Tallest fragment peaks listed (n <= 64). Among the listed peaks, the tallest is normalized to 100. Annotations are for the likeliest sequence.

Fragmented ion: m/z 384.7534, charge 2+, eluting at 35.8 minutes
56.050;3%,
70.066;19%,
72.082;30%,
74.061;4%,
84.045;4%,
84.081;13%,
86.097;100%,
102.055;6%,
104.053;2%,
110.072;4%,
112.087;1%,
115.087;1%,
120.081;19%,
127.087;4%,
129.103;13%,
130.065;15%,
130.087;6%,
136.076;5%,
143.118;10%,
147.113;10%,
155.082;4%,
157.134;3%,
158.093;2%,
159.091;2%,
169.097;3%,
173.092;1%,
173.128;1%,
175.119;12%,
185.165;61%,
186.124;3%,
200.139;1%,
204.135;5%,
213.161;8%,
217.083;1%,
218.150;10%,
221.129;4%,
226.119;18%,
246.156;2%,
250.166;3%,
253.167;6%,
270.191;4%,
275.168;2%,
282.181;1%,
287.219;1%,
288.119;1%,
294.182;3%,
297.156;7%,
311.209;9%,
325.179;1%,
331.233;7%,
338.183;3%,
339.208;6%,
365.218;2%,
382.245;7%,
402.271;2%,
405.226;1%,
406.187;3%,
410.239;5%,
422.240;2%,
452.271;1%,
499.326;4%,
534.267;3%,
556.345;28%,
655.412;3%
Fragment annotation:
ion	m/z
imm(P)	70.066
imm(V)	72.082
imm(K-NH3)	84.081
imm(L/I)	86.097
int(GP-CO)	127.087
y1-H2O+	129.103
y1-NH3+	130.087
y1+	147.113
int(GP)	155.082
int(PA)	169.097
a2+	185.165
y2-H2O+	200.139
b2+	213.161
y2+	218.150
int(GPA)	226.119
y5++	250.166
int(PAL)	282.181
y3+	331.233
y4+	402.271
y5+	499.326
y6+	556.345
y7+	655.412
Candidate: LVGPALAK [confident, 99%]
Chemical formula: C36H65N9O9 | Monoisotopic mass: 767.4905 Da | Bond coverage: 7 of 7 | Source protein: Methylglutaconyl-CoA hydratase, mitochondrial (DPMN_129777, A0A9D4H6G6) | Residues: 186-193 | Species: Dreissena polymorpha | Neutral mass: 767.492 Da | Order not shown by the fragments: none

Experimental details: Source organism: Dreissena polymorpha. Enzyme used for proteolysis: trypsin. The mass spectrometer used for acquisition was Q Exactive.